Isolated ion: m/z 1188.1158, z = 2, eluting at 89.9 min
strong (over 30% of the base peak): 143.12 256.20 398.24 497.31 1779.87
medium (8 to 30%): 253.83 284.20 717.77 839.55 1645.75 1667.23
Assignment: [+57.0215]-IINVVPGDSGVYSFEVQNPVGK
Conf.: tentative
Measured neutral mass: 2374.217 Da
Marked peaks:
1779.87,y_17
284.20,b_2
398.24,b_3
497.31,b_4
143.12,a_1
256.20,a_2

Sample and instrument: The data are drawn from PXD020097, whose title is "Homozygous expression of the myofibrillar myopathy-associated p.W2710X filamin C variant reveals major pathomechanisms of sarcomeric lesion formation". The sample is from Mus musculus. The sample was digested using trypsin. Data acquired on Q Exactive.